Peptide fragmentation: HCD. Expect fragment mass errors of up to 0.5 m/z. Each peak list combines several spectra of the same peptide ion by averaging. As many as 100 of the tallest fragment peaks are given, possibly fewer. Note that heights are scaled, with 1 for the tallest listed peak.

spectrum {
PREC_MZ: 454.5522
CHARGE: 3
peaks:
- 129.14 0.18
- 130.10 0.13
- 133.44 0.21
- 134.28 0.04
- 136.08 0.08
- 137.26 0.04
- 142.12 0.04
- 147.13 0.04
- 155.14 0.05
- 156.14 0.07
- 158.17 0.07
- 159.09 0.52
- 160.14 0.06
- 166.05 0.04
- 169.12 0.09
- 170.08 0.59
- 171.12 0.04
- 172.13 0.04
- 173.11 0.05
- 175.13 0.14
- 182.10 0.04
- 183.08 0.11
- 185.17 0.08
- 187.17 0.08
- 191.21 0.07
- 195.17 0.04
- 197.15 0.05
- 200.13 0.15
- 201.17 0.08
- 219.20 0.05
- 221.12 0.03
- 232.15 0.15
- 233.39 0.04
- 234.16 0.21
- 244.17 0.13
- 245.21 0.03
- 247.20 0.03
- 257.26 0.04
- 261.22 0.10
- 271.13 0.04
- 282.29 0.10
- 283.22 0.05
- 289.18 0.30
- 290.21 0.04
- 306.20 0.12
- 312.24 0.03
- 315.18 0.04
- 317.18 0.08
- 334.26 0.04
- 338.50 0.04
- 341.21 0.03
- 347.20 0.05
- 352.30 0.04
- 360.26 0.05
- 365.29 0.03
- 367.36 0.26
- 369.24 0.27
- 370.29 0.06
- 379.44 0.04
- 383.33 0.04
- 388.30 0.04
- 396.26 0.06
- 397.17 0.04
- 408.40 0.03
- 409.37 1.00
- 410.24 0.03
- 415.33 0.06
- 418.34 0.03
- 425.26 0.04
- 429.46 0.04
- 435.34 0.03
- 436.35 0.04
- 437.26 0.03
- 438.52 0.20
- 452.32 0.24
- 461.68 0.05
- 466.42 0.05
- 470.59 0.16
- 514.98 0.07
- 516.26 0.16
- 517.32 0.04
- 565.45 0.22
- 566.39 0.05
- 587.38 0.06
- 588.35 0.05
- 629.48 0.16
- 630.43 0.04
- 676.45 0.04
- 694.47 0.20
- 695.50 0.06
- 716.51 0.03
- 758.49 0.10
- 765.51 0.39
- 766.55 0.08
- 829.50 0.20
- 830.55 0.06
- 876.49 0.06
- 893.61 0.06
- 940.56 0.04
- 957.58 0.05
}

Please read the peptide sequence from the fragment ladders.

The precursor ion (m/z 454.5522, charge 3+) has a neutral mass of 1360.635 Da.

The y ladder begins at 19.018 (water plus a proton) and is read from the C-terminus:
y1 175.13: +156.11 = R
y2 232.15: +57.02 = G
y3 369.24: +137.09 = H
y4 516.26: +147.02 = maybe F, or M(+15.99)
y5 629.48: +113.22 = L/I
y6 758.49: +129.01 = E
y7 829.50: +71.01 = A
y8 957.58: +128.08 = K/Q
Subtracting the last y ion from MH+: 404.06 = an unresolved gap

So far the sequence reads [gap 404.06](K/Q)AEL[gap 147.02]HGR, with masses in place of the unread parts. Mass does not tell L from I, so L stands for either.

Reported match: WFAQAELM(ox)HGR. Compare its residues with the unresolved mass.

WFA weighs 404.185, for the gap of 404.06.
M(ox) weighs 147.035, for the gap of 147.02.
Its calculated mass is 1360.635 Da, and the precursor gives 1360.635.

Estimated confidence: confident
Explained peaks: 159.09 [W immonium], 175.13 [y1], 232.15 [y2], 306.20 [a2], 315.18 [y5^2], 334.26 [b2], 367.36 [b6^2], 369.24 [y3], 370.29 [y3 isotope], 516.26 [y4], 517.32 [y4 isotope], 629.48 [y5], 630.43 [y5 isotope], 758.49 [y6], 829.50 [y7], 830.55 [y7 isotope], 957.58 [y8]